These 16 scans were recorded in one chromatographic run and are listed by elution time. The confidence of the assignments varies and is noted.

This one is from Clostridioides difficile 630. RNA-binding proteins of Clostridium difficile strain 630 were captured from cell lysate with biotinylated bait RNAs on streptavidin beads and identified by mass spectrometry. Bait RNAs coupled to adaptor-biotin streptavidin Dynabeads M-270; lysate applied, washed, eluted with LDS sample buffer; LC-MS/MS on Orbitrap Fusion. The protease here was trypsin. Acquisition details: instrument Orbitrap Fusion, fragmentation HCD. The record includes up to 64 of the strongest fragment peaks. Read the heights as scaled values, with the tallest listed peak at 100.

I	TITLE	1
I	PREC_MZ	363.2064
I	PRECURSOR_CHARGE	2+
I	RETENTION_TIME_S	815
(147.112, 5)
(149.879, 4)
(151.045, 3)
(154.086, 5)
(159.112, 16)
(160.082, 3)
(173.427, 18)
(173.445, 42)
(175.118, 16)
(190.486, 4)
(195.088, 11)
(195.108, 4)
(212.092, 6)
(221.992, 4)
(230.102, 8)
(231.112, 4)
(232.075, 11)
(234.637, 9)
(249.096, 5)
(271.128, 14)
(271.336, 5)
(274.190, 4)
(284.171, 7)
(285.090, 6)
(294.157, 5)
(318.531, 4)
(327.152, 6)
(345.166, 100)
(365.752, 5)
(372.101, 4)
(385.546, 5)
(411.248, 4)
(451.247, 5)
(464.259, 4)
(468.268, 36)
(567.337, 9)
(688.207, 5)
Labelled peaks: 175.118 = y1+, 274.190 = y2+, 411.248 = y3+, 468.268 = y4+, 234.637 = y4++, 567.337 = y5+, 284.171 = y5++, 451.247 = y4-NH3+, 294.157 = internal VGH
Possible sequences:
* ASVGHVR (probable, 85%)
PTMs: none
Species: Clostridioides difficile

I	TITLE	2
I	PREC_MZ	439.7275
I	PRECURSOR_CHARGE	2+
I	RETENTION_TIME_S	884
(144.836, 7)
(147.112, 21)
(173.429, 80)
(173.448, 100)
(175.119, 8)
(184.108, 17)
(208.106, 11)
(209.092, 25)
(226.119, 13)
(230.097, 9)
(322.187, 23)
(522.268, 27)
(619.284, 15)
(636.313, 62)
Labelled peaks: 175.119 = y1+, 322.187 = y2+, 522.268 = y4+, 636.313 = y5+, 619.284 = y5-NH3+, 226.119 = b2-NH3+
Possible sequences:
* NKNAEFR (probable, 90%)
PTMs: none
Species: Clostridioides difficile

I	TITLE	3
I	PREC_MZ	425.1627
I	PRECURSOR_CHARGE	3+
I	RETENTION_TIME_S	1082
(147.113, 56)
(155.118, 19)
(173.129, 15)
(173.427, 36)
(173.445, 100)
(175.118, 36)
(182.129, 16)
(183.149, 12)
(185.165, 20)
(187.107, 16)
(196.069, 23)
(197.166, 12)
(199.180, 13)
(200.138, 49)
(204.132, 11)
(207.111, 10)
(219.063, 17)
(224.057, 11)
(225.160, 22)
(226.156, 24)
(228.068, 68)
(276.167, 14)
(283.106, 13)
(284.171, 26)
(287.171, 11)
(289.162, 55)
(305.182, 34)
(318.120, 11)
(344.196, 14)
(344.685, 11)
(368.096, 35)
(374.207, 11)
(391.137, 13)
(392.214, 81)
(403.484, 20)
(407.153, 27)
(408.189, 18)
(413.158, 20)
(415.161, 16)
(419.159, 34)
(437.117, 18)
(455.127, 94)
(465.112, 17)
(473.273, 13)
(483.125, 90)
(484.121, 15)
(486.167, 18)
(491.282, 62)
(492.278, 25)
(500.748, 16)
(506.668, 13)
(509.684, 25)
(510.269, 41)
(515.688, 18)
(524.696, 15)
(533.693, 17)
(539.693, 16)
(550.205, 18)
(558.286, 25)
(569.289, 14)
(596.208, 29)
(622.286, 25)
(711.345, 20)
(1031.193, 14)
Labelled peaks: nothing assigned
Possible sequences: no confident match

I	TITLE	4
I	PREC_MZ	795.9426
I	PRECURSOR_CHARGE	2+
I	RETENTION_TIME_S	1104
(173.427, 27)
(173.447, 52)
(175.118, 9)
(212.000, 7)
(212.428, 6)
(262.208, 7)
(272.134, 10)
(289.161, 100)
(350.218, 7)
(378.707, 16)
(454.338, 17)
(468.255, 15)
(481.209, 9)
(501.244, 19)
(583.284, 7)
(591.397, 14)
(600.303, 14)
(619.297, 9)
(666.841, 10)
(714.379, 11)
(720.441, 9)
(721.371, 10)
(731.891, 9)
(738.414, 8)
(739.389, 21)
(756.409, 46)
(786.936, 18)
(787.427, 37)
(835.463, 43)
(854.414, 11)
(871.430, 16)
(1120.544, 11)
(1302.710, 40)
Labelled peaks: nothing assigned
Possible sequences: not identified

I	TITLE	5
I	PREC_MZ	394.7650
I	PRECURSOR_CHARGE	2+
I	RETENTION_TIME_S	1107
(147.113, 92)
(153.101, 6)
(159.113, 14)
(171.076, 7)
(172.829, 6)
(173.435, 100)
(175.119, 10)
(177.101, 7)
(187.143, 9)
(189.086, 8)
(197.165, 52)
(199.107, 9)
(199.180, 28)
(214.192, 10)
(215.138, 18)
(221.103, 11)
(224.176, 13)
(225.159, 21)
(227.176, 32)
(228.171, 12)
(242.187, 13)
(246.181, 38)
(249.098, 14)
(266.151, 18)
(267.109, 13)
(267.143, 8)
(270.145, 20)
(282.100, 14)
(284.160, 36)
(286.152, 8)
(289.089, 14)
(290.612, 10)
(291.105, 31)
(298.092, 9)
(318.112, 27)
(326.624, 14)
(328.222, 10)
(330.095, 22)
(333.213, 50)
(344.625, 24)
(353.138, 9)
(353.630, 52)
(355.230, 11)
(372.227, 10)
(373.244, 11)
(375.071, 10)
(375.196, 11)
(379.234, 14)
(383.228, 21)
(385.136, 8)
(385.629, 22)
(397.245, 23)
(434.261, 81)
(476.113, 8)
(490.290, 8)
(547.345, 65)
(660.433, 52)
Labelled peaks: 147.113 = y1+, 246.181 = y2+, 333.213 = y3+, 434.261 = y4+, 547.345 = y5+, 660.433 = y6+, 242.187 = b2+, 228.171 = y2-H2O+, 224.176 = b2-H2O+, 225.159 = b2-NH3+, 214.192 = a2+, 328.222 = internal LIT
Possible sequences:
* KLITSVK (probable, 95%)
PTMs: none

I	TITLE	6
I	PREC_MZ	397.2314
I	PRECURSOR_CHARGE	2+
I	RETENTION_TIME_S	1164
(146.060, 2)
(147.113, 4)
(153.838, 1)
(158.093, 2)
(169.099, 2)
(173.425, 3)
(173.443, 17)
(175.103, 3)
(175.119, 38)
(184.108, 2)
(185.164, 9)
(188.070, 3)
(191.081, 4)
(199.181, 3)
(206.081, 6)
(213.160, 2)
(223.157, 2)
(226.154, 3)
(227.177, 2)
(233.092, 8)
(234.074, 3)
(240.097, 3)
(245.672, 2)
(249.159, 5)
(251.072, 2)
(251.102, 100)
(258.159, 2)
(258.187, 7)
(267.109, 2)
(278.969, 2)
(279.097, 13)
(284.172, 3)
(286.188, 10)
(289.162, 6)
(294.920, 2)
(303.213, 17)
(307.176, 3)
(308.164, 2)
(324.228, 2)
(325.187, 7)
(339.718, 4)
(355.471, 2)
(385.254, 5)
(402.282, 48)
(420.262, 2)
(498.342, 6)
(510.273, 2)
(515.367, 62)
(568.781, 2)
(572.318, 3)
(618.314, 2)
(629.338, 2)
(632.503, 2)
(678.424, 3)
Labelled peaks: nothing assigned
Possible sequences: no confident match

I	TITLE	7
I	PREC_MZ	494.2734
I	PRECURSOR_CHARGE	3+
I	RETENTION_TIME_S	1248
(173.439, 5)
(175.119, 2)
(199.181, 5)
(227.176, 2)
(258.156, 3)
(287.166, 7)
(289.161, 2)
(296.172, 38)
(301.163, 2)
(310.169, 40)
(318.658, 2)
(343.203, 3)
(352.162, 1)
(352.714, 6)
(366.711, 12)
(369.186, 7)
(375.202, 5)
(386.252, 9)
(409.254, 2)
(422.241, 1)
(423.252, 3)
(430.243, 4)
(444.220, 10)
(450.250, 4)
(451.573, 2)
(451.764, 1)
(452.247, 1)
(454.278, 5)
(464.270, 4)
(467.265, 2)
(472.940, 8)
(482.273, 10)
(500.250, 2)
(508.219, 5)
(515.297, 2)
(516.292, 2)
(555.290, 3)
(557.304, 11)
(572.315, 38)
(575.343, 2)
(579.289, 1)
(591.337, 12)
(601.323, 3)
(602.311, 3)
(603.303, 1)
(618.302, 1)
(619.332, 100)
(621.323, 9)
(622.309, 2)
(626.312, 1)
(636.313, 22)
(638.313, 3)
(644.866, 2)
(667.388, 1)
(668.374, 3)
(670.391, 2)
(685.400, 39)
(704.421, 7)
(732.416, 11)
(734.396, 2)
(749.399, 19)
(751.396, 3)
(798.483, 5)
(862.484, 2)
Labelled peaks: nothing assigned
Possible sequences: none found

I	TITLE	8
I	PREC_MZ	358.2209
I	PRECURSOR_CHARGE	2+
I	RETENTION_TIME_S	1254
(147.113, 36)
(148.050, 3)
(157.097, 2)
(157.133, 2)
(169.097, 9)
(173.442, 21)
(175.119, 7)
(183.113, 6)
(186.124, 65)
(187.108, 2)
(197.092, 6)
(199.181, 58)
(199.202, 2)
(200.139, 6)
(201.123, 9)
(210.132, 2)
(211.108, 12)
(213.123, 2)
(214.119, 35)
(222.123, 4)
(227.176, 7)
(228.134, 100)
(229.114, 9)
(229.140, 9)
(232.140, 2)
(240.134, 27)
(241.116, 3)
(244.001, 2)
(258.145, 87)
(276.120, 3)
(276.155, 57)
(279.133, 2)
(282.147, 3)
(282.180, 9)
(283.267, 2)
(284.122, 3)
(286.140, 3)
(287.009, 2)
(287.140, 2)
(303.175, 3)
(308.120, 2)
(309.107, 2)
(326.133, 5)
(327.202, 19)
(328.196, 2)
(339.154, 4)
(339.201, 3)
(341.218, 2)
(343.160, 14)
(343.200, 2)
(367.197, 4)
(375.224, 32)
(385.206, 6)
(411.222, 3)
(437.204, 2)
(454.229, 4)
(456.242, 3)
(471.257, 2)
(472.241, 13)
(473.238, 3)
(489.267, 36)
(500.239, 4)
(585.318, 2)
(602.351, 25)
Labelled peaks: 147.113 = y1+, 276.155 = y2+, 375.224 = y3+, 602.351 = y6+, 228.134 = b3+, 341.218 = b4+, 258.145 = y2-H2O+, 585.318 = y6-NH3+, 200.139 = a3+, 327.202 = internal GGIV
Possible sequences:
* LGGIVEK (possible, 55%)

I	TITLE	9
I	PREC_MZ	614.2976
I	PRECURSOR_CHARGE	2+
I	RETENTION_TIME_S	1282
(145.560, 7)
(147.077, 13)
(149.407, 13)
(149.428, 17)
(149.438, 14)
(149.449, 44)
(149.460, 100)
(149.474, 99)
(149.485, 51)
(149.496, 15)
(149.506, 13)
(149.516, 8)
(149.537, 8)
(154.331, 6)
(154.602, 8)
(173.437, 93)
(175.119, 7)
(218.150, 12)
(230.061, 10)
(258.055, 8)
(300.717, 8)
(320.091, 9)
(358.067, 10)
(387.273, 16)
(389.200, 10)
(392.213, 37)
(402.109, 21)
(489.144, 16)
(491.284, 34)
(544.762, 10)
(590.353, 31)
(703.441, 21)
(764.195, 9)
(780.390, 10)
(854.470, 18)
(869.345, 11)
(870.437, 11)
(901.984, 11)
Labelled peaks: nothing assigned
Possible sequences: unidentified

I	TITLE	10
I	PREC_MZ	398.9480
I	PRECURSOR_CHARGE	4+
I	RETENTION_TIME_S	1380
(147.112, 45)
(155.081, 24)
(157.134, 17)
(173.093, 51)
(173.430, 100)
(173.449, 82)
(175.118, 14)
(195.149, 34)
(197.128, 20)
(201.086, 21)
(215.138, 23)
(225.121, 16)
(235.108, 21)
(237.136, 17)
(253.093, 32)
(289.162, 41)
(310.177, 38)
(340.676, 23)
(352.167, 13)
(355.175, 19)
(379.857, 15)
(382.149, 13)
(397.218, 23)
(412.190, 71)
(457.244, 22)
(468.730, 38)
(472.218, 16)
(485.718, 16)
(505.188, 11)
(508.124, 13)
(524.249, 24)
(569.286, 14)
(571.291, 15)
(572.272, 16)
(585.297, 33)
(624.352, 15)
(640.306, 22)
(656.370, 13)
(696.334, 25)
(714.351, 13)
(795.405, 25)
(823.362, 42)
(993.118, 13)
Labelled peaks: 147.112 = y1+, 310.177 = y2+, 457.244 = y3+, 572.272 = y4+, 355.175 = y5++, 640.306 = y10++, 201.086 = b2+, 173.093 = a2+, 472.218 = internal AERD
Possible sequences:
* AELAERDVHDFYK (confident, 98%)
PTMs: none
Species: Clostridioides difficile

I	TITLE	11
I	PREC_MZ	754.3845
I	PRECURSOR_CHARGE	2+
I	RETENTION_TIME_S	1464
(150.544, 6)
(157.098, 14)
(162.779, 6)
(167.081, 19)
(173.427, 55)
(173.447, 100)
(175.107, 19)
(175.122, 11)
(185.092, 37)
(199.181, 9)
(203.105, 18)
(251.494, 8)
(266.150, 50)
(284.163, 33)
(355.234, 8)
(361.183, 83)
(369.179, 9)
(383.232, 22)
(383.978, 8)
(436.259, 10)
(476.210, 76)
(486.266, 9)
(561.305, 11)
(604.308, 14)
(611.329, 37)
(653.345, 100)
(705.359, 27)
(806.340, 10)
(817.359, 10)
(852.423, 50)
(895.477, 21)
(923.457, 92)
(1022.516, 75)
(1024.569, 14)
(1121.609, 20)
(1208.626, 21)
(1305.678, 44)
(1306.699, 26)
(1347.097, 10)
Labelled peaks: nothing assigned
Possible sequences: unidentified

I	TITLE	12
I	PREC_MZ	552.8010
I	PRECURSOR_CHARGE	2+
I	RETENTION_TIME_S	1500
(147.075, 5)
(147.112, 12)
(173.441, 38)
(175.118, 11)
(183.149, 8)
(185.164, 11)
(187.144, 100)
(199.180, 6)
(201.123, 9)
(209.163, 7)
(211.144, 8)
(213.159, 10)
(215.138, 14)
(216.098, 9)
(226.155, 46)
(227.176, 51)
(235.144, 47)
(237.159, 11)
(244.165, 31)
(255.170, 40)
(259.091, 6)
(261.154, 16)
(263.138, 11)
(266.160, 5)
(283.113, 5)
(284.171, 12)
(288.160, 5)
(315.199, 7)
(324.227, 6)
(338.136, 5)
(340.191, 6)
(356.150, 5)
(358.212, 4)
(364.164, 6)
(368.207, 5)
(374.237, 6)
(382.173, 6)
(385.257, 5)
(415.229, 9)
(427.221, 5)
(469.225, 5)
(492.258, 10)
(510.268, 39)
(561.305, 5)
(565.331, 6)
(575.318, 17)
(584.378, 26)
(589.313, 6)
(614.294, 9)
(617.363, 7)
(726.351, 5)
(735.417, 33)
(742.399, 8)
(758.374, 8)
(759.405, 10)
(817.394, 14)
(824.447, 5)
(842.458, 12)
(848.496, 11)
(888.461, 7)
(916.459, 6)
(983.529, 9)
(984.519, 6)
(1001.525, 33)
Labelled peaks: 147.112 = y1+, 261.154 = y2+, 374.237 = y3+, 244.165 = y4++, 584.378 = y5+, 842.458 = y7+, 263.138 = b2+, 824.447 = y7-H2O+, 235.144 = a2+
Possible sequences:
* YVEEPLINK (probable, 90%)
PTMs: none
Species: Clostridioides difficile

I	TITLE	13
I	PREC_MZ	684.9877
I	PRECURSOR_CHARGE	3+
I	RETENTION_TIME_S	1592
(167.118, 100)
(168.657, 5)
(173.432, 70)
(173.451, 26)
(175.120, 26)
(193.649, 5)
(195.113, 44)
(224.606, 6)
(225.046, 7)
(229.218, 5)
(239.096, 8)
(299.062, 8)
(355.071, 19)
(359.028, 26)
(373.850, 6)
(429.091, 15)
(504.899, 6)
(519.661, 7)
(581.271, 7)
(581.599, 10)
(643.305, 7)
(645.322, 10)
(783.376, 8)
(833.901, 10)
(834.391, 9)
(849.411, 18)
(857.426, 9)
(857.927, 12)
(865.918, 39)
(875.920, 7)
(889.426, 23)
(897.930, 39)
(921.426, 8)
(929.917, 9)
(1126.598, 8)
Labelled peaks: nothing assigned
Possible sequences: unassigned

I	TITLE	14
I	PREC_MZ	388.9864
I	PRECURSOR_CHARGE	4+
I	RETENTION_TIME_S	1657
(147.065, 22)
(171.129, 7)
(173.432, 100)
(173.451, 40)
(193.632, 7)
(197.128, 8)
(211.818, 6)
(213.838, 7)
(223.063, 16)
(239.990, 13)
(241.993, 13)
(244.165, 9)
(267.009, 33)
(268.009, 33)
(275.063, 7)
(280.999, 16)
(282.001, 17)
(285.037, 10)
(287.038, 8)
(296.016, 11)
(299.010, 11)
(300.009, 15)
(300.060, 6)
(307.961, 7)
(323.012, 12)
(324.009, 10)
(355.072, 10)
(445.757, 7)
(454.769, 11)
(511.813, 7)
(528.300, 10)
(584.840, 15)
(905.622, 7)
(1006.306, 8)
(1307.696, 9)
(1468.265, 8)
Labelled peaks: nothing assigned
Possible sequences: not identified

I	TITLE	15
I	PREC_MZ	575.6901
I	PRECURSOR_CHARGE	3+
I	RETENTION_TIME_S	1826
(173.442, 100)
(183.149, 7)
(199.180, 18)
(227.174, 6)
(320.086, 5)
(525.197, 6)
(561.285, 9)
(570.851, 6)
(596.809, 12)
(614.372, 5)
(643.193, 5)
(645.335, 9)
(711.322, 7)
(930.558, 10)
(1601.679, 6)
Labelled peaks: 930.558 = y9+, 570.851 = y11++, 614.372 = y12++, 227.174 = b2+, 199.180 = a2+
Possible sequences:
* ILITGSPIGGISEKIVK (probable, 90%)
PTMs: none
Species: Clostridioides difficile

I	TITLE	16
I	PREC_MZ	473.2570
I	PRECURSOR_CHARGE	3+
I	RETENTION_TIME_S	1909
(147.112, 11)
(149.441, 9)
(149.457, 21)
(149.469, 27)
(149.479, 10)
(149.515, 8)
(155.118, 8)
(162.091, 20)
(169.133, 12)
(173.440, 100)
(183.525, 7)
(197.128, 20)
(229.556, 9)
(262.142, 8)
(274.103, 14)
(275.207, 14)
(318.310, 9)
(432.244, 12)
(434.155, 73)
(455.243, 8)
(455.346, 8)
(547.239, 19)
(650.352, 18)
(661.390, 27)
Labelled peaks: nothing assigned
Possible sequences: unknown